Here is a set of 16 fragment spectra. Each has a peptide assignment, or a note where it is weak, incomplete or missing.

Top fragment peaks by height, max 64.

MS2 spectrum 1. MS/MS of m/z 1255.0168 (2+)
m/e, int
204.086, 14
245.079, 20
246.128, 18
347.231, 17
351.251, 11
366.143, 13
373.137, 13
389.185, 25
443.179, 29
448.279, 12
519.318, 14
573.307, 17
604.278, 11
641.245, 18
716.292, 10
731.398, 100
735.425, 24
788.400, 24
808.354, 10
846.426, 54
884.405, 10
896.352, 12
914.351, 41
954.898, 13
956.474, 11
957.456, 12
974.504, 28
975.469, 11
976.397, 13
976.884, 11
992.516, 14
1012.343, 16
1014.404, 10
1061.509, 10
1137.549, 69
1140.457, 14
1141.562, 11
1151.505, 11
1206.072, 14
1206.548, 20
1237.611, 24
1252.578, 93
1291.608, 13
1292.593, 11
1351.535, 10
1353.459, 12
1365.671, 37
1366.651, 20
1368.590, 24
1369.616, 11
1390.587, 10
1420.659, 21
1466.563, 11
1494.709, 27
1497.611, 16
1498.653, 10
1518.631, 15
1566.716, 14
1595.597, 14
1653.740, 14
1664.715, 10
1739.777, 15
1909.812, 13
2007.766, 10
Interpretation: LAPYQSQGFS(ph)TEEDEDEQVSAV
Match probability: 40%
Close rivals: LAPYQSQGFSTEEDEDEQVS(ph)AV - 30%; LAPYQSQGFST(ph)EEDEDEQVSAV - 15%
Protein's organism: Homo sapiens
Matched peaks under the best match: 573.307 -> b5 | 788.400 -> b7 | 1518.631 -> b13 | 975.469 -> b9-NH3 | 1061.509 -> b10-H3PO4 | 1291.608 -> b12-H3PO4 | 1420.659 -> b13-H3PO4 | 1664.715 -> b15-H3PO4

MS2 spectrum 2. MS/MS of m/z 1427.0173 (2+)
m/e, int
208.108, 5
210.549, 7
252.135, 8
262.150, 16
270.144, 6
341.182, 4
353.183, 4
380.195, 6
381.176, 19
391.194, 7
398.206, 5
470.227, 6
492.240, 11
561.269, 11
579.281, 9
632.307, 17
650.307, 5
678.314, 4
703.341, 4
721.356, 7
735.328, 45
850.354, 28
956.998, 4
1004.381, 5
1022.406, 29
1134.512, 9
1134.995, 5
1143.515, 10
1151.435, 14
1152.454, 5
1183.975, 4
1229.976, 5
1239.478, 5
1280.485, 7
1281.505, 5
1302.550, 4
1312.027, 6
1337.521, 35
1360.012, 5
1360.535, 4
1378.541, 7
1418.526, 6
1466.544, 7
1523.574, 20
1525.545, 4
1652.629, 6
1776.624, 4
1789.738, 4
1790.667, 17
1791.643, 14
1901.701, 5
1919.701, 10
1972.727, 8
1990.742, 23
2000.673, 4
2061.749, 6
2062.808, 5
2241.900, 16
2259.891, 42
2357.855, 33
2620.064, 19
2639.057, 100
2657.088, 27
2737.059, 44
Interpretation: QPATPTAAES(ph)S(ph)EGEGEEGDDGGETESR
Match probability: 99%
Mods: phosphorylation on S10 and phosphorylation on S11
Explained intensity: 45%
Protein's organism: Homo sapiens
Matched peaks: 262.150 -> y2 | 391.194 -> y3 | 492.240 -> y4 | 678.314 -> y6 | 735.328 -> y7 | 850.354 -> y8 | 1022.406 -> y10 | 1151.435 -> y11 | 1280.485 -> y12 | 1337.521 -> y13 | 1466.544 -> y14 | 1523.574 -> y15 | 1652.629 -> y16 | 398.206 -> b4 | 1004.381 -> y10-H2O | 2357.855 -> y23-H3PO4 | 1229.976 -> y24-H3PO4^2 | 208.108 -> b2-H2O | 380.195 -> b4-H2O | 381.176 -> b4-NH3 | 579.281 -> b6-NH3 | 650.307 -> b7-NH3 | 721.356 -> b8-NH3 | 1790.667 -> b18-H3PO4 | 1418.526 -> precursor-NH3^2 | 252.135 -> internal PAT-H2O | 270.144 -> internal PAT | 341.182 -> internal PTAA | 470.227 -> internal PTAAE

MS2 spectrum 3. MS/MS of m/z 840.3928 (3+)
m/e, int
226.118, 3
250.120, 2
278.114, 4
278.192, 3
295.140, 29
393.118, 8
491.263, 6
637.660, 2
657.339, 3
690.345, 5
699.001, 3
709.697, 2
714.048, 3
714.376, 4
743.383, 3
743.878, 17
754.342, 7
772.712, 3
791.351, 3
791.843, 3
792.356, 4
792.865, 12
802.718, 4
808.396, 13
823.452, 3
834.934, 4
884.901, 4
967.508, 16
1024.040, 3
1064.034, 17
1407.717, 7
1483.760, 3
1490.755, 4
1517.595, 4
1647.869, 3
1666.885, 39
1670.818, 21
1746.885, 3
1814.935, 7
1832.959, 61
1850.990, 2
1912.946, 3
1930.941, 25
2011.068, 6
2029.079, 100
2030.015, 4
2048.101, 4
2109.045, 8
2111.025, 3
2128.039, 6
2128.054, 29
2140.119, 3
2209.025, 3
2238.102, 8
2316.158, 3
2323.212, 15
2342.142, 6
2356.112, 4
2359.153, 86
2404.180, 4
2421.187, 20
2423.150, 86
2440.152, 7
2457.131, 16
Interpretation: unidentified

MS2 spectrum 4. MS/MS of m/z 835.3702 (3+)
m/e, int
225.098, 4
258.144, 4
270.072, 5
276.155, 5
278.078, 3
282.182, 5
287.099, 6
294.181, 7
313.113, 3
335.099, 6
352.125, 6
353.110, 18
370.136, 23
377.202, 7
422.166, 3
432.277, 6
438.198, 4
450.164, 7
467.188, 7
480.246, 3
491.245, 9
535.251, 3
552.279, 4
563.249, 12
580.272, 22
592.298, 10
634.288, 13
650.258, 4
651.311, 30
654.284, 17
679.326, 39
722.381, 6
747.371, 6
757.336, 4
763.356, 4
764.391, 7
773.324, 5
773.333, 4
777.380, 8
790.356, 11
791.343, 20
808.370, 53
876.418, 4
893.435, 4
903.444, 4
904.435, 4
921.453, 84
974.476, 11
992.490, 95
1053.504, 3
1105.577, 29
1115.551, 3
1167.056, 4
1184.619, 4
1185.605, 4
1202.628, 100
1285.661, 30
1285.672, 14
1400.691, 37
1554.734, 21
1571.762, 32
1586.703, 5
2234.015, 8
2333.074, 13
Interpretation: unknown

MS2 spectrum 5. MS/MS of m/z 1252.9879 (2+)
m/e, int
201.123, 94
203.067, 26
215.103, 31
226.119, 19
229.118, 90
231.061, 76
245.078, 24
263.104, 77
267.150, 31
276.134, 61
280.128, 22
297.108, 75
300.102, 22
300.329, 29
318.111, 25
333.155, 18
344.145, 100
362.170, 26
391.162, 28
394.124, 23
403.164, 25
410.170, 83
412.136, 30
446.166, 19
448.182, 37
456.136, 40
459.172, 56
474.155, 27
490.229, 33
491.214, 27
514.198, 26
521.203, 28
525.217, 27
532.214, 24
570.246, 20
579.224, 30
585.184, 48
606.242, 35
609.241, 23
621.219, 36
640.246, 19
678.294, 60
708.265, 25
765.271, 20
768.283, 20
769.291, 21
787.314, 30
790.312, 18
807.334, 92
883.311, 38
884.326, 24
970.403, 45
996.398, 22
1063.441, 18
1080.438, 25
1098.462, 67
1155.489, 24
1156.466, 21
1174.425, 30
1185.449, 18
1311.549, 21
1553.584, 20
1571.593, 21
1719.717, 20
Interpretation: VDFQGMEYQGGDDEFFDLDDY
Match probability: 99%
Mods: none
Explained intensity: 46%
Protein's organism: Homo sapiens
Matched peaks: 297.108 -> y2 | 412.136 -> y3 | 525.217 -> y4 | 640.246 -> y5 | 787.314 -> y6 | 215.103 -> b2 | 362.170 -> b3 | 490.229 -> b4 | 678.294 -> b6 | 807.334 -> b7 | 970.403 -> b8 | 1098.462 -> b9 | 1155.489 -> b10 | 1571.593 -> b14 | 394.124 -> y3-H2O | 790.312 -> b7-NH3 | 1080.438 -> b9-H2O | 1553.584 -> b14-H2O | 300.102 -> internal GME-H2O | 318.111 -> internal GME | 333.155 -> internal FQG | 344.145 -> internal DLD | 391.162 -> internal DFQ | 410.170 -> internal FFD | 448.182 -> internal DFQG | 459.172 -> internal DLDD | 491.214 -> internal FDLD

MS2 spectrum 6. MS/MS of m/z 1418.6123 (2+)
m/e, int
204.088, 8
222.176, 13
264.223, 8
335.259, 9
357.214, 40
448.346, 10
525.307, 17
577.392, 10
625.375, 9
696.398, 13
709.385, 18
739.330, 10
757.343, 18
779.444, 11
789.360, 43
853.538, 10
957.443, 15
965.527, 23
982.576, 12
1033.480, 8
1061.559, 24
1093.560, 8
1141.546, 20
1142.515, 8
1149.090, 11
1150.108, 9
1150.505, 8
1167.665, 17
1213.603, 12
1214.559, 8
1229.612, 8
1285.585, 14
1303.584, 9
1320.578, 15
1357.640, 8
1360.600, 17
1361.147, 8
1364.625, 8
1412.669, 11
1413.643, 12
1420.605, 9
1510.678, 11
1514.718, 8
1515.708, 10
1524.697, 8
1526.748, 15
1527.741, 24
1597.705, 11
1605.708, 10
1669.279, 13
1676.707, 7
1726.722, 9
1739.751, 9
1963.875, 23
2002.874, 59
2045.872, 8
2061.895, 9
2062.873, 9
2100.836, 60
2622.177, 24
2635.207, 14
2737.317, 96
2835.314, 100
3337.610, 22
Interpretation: STSPSDSLPC(cam)SLAGS(ph)PAPSPAPS(ph)PAPAGL
Match probability: 85%
Mods: carbamidomethylation on C10, phosphorylation on S15 and phosphorylation on S23
Explained intensity: 22%
Protein's organism: Homo sapiens
Matched peaks: 357.214 -> y4 | 525.307 -> y6 | 789.360 -> y8 | 957.443 -> y10 | 1141.546 -> y12 | 2061.895 -> y21 | 1303.584 -> b13 | 1360.600 -> b14 | 1963.875 -> y21-H3PO4 | 757.343 -> b8-H2O | 1214.559 -> b12-H2O | 1285.585 -> b13-H2O | 1597.705 -> b17-H3PO4

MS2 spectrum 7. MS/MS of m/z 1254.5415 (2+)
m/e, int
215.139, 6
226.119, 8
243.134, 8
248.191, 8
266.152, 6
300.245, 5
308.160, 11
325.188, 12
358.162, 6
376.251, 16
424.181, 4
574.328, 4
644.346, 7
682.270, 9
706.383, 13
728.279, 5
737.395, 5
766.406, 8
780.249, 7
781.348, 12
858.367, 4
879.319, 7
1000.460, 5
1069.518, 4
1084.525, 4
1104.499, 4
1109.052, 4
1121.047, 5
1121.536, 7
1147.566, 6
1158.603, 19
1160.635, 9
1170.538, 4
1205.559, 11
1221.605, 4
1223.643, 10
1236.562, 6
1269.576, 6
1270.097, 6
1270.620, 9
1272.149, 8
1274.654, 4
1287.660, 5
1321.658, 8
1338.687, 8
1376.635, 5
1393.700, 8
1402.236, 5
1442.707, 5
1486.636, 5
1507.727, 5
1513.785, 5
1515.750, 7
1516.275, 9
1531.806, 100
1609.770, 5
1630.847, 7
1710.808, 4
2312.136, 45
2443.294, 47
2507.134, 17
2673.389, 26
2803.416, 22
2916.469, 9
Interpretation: S(ph)GES(ph)VEEVPLYGNLHYLQTGR
Match probability: 90%
Mods: phosphorylation on S1 and phosphorylation on S4
Explained intensity: 27%
Protein's organism: Homo sapiens
Matched peaks: 574.328 -> y5 | 737.395 -> y6 | 1158.603 -> y10 | 1321.658 -> y11 | 1531.806 -> y13 | 766.406 -> y13^2 | 1513.785 -> y13-H2O | 780.249 -> b7-H3PO4 | 879.319 -> b8-H3PO4 | 1205.559 -> precursor-H3PO4^2 | 358.162 -> internal VEE

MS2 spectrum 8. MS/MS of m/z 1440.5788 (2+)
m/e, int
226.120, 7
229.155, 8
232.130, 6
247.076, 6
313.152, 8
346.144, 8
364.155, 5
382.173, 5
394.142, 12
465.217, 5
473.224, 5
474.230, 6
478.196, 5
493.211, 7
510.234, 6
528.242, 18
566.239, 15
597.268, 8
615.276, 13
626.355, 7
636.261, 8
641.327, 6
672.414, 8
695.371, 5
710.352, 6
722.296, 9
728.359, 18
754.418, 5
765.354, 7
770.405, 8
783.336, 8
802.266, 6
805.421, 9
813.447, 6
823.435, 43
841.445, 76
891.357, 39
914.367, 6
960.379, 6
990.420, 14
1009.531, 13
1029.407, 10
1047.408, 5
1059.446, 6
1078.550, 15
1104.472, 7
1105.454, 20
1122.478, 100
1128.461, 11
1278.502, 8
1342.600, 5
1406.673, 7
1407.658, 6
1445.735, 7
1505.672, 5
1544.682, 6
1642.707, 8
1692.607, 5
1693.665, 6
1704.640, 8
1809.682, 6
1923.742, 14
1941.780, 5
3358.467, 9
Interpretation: LLSPAGSSGAPAS(ph)PAC(cam)SS(ph)PPSSEFMDVN
Match probability: 80%
Close rivals: LLSPAGSSGAPAS(ph)PAC(cam)S(ph)SPPSSEFMDVN - 10%
Protein's organism: Homo sapiens
Matched peaks under the best match: 232.130 -> y2 | 478.196 -> y4 | 1122.478 -> y10 | 1704.640 -> y15 | 626.355 -> b7 | 770.405 -> b9 | 841.445 -> b10 | 1009.531 -> b12 | 1104.472 -> y10-H2O | 1105.454 -> y10-NH3 | 695.371 -> b8-H2O | 823.435 -> b10-H2O | 1078.550 -> b13-H3PO4 | 1406.673 -> b16-H3PO4 | 813.447 -> a10 | 226.120 -> internal PAG | 247.076 -> internal MD | 313.152 -> internal SPAG | 346.144 -> internal MDV | 394.142 -> internal FMD | 493.211 -> internal FMDV

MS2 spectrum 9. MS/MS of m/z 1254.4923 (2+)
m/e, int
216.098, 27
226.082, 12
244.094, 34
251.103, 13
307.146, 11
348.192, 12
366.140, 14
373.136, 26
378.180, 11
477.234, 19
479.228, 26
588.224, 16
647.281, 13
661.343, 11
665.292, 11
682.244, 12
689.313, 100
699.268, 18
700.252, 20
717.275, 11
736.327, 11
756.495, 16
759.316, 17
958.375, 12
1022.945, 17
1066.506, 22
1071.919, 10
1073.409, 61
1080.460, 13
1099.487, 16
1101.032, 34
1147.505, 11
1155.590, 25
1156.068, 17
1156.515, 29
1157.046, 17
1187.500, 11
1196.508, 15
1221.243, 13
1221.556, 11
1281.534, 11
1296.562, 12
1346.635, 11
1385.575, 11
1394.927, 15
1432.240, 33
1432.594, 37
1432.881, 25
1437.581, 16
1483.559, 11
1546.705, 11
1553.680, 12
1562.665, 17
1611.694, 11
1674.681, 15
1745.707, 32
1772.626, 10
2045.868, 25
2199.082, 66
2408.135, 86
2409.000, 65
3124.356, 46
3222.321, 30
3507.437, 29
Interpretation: GGSYTQAASSDSAQGS(ph)DVS(ph)LTAC(cam)K
Match probability: 85%
Mods: phosphorylation on S16, phosphorylation on S19 and carbamidomethylation on C23
Explained intensity: 16%
Protein's organism: Homo sapiens
Matched peaks: 307.146 -> y2 | 378.180 -> y3 | 479.228 -> y4 | 759.316 -> y6 | 1483.559 -> y13 | 1772.626 -> y16 | 665.292 -> b7 | 736.327 -> b8 | 661.343 -> y6-H3PO4 | 1385.575 -> y13-H3PO4 | 1674.681 -> y16-H3PO4 | 1745.707 -> y17-H3PO4 | 2045.868 -> y20-H3PO4 | 647.281 -> b7-H2O | 1437.581 -> b16-H3PO4

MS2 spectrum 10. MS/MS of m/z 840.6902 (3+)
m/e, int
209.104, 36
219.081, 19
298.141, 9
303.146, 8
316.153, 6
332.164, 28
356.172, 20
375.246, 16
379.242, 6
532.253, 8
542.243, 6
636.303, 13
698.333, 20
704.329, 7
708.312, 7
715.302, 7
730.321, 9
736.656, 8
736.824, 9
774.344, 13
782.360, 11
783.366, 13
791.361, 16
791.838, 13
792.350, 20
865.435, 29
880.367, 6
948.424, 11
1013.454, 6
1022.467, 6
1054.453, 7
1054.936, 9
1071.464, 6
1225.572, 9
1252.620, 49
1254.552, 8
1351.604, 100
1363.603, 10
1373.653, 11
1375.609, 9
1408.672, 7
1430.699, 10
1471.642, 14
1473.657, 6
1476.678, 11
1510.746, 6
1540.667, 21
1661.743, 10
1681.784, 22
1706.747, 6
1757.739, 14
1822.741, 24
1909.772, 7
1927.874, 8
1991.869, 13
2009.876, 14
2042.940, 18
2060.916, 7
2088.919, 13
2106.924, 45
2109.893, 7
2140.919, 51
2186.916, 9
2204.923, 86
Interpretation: LSDPPTSPSS(ph)PSQM(ox)M(ox)PHVQTHF
Match probability: 75%
Close rivals: LSDPPTSPS(ph)SPSQM(ox)M(ox)PHVQTHF - 10%
Protein's organism: Homo sapiens
Matched peaks under the best match: 303.146 -> y2 | 532.253 -> y4 | 865.435 -> y7 | 1471.642 -> y12 | 1822.741 -> y15 | 1909.772 -> y16 | 1054.453 -> y18^2 | 2204.923 -> y19 | 316.153 -> b3 | 698.333 -> b7 | 1540.667 -> y13-H3PO4 | 2009.876 -> y18-H3PO4 | 2106.924 -> y19-H3PO4 | 2140.919 -> y19-CH4SO | 2186.916 -> y19-H2O | 298.141 -> b3-H2O

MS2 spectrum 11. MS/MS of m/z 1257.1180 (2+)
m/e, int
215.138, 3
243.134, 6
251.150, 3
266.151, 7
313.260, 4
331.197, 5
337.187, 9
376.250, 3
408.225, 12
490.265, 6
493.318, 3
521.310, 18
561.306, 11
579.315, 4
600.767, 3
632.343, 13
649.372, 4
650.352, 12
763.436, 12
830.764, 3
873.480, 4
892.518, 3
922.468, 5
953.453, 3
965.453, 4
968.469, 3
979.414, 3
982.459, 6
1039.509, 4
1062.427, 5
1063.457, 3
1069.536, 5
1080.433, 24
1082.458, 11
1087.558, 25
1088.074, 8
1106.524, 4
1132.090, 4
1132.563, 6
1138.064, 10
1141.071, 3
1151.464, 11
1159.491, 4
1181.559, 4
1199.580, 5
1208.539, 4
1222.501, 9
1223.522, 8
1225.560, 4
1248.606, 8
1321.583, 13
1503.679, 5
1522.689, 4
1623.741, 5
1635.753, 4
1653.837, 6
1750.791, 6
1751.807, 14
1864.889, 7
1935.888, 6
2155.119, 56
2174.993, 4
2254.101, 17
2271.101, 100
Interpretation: ELPPAAAIGATSLVAAPHSSSSS(ph)PSK
Match probability: 40%
Close rivals: ELPPAAAIGATSLVAAPHSSS(ph)SSPSK - 10%; ELPPAAAIGATSLVAAPHS(ph)SSSSPSK - 10%; ELPPAAAIGATSLVAAPHSSSS(ph)SPSK - 10%
Matched peaks under the best match: 331.197 -> y3 | 1080.433 -> y10 | 1151.464 -> y11 | 1222.501 -> y12 | 1321.583 -> y13 | 1750.791 -> y18 | 2271.101 -> y24 | 243.134 -> b2 | 579.315 -> b6 | 650.352 -> b7 | 763.436 -> b8 | 982.459 -> y10-H3PO4 | 1062.427 -> y10-H2O | 1503.679 -> y15-H2O | 2254.101 -> y24-NH3 | 490.265 -> b5-H2O | 561.306 -> b6-H2O | 632.343 -> b7-H2O | 873.480 -> b10-H2O | 215.138 -> a2 | 1248.606 -> precursor-NH3^2 | 266.151 -> internal PPA | 337.187 -> internal PPAA | 408.225 -> internal PPAAA | 521.310 -> internal PPAAAI

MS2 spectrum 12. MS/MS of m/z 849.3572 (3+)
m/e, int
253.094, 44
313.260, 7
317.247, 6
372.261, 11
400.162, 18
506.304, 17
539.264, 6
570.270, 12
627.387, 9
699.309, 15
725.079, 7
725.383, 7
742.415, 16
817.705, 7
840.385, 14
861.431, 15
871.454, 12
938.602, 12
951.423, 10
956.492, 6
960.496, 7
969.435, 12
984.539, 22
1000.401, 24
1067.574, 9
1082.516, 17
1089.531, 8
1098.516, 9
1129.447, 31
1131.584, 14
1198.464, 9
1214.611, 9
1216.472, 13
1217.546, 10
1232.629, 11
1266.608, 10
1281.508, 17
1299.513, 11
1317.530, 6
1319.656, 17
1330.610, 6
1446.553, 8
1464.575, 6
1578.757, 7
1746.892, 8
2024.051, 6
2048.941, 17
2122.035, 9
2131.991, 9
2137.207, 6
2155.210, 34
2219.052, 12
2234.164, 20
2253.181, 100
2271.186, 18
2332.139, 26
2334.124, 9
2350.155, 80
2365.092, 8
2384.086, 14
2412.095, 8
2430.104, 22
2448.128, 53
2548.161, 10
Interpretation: DHFGLEGDEESTM(ox)LEDSVS(ph)PKK
Match probability: 95%
Mods: oxidation on M13 and phosphorylation on S19
Explained intensity: 41%
Protein's organism: Homo sapiens
Matched peaks: 372.261 -> y3 | 539.264 -> y4 | 840.385 -> y7 | 969.435 -> y8 | 1082.516 -> y9 | 1330.610 -> y11 | 253.094 -> b2 | 400.162 -> b3 | 570.270 -> b5 | 699.309 -> b6 | 1000.401 -> b9 | 1129.447 -> b10 | 1216.472 -> b11 | 1317.530 -> b12 | 1464.575 -> b13 | 627.387 -> y6-H3PO4 | 742.415 -> y7-H3PO4 | 871.454 -> y8-H3PO4 | 951.423 -> y8-H2O | 984.539 -> y9-H3PO4 | 1131.584 -> y10-H3PO4 | 1232.629 -> y11-H3PO4 | 1266.608 -> y11-CH4SO | 1319.656 -> y12-H3PO4 | 2048.941 -> y19-H3PO4 | 1098.516 -> y20-H3PO4^2 | 1198.464 -> b11-H2O | 1299.513 -> b12-H2O | 1446.553 -> b13-H2O

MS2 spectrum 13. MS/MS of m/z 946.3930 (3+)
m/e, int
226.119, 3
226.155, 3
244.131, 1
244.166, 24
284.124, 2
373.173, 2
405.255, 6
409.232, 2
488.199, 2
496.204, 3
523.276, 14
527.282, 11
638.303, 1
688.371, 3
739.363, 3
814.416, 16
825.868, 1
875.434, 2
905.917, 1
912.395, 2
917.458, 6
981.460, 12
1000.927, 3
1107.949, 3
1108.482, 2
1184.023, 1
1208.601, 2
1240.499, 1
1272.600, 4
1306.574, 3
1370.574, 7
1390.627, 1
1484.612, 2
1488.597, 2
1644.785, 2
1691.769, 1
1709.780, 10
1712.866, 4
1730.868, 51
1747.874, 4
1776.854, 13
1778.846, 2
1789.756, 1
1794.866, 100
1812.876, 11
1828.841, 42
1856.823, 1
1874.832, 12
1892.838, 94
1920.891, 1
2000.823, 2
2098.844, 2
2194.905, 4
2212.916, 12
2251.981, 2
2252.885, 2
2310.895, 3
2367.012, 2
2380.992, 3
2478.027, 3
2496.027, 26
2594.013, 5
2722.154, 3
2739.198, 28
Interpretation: DKEDSDELEEGRGGVS(ph)EGEPDPADPK
Match probability: 85%
Close rivals: DKEDS(ph)DELEEGRGGVSEGEPDPADPK - 5%
Mods: phosphorylation on S16
Explained intensity: 19%
Protein's organism: Homo sapiens
Matched peaks under the best match: 244.166 -> y2 | 527.282 -> y5 | 739.363 -> y7 | 2722.154 -> y25 | 244.131 -> b2 | 373.173 -> b3 | 488.199 -> b4 | 2098.844 -> b19 | 2310.895 -> b21 | 2594.013 -> b24 | 226.155 -> y2-H2O | 1920.891 -> y19-H3PO4 | 2251.981 -> y22-H3PO4 | 2367.012 -> y23-H3PO4 | 1184.023 -> y23-H3PO4^2 | 226.119 -> b2-H2O | 2000.823 -> b19-H3PO4 | 1000.927 -> b19-H3PO4^2 | 2212.916 -> b21-H3PO4 | 2380.992 -> b23-H3PO4 | 2496.027 -> b24-H3PO4

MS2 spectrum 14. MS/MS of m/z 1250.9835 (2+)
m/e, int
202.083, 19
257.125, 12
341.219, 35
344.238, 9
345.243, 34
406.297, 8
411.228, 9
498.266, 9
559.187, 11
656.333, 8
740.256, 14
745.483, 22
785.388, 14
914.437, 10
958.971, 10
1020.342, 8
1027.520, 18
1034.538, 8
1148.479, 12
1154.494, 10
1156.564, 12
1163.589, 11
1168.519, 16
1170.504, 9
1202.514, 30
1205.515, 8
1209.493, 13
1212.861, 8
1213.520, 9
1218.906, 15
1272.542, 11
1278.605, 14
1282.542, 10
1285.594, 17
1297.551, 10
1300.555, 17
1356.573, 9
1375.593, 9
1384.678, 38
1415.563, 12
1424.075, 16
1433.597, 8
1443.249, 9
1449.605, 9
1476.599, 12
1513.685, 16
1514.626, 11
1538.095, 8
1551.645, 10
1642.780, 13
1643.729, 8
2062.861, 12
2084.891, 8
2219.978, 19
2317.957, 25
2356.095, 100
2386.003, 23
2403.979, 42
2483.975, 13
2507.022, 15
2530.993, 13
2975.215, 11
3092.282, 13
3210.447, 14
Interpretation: no reliable match

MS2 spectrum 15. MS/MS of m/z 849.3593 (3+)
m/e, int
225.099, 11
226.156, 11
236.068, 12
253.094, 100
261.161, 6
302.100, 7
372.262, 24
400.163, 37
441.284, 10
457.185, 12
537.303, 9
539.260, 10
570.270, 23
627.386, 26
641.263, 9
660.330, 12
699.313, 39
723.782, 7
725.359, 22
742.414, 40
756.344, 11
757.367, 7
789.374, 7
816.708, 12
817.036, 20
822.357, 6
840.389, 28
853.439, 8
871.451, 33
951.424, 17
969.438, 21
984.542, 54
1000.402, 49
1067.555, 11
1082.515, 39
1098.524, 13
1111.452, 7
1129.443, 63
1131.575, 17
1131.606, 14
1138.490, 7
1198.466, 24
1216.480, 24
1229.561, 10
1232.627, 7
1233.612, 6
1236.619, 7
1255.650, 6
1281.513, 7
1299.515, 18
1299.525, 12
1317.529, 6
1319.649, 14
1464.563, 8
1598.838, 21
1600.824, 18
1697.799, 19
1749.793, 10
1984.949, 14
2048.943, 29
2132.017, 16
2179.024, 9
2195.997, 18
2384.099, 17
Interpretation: DHFGLEGDEESTM(ox)LEDSVS(ph)PKK
Match probability: 99%
Mods: oxidation on M13 and phosphorylation on S19
Explained intensity: 78%
Protein's organism: Homo sapiens
Matched peaks: 372.262 -> y3 | 539.260 -> y4 | 725.359 -> y6 | 840.389 -> y7 | 969.438 -> y8 | 1082.515 -> y9 | 1229.561 -> y10 | 253.094 -> b2 | 400.163 -> b3 | 457.185 -> b4 | 570.270 -> b5 | 699.313 -> b6 | 1000.402 -> b9 | 1129.443 -> b10 | 1216.480 -> b11 | 1317.529 -> b12 | 1464.563 -> b13 | 441.284 -> y4-H3PO4 | 627.386 -> y6-H3PO4 | 742.414 -> y7-H3PO4 | 871.451 -> y8-H3PO4 | 951.424 -> y8-H2O | 984.542 -> y9-H3PO4 | 1131.575 -> y10-H3PO4 | 1232.627 -> y11-H3PO4 | 1319.649 -> y12-H3PO4 | 660.330 -> y12-H3PO4^2 | 789.374 -> y14-H3PO4^2 | 1749.793 -> y16-H3PO4 | 2048.943 -> y19-H3PO4 | 2195.997 -> y20-H3PO4 | 1138.490 -> y20-H2O^2 | 1198.466 -> b11-H2O | 1299.515 -> b12-H2O | 723.782 -> b13-H2O^2 | 225.099 -> a2 | 816.708 -> precursor-H3PO4^3 | 226.156 -> internal PK | 302.100 -> internal EGD | 817.036 -> precursor-H3PO4^3 M+1

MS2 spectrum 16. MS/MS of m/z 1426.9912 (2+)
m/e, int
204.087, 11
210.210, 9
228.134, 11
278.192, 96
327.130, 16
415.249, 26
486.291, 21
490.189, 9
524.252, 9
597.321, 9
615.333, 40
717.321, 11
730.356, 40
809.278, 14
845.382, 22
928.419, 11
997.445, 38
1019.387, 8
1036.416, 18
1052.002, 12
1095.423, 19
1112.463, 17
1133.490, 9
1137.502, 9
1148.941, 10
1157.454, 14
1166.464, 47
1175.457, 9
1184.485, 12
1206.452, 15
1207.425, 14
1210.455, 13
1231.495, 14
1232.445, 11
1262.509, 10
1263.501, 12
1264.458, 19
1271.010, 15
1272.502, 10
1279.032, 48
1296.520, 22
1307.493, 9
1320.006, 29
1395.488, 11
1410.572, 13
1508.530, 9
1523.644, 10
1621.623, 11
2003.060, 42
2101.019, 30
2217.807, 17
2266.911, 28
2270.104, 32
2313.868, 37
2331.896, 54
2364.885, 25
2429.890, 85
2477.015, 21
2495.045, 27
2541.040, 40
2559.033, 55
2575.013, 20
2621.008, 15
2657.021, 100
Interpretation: no peptide assigned

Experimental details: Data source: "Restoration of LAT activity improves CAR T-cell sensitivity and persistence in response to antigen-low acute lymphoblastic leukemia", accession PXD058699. The sample was taken from Homo sapiens. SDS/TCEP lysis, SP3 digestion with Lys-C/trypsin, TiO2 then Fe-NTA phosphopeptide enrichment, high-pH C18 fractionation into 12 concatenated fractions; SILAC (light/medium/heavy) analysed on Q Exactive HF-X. Cleaved with trypsin. The peptides were measured on Q Exactive HF-X. Where isotope peaks gave a fragment's charge, it was converted to its singly charged m/z.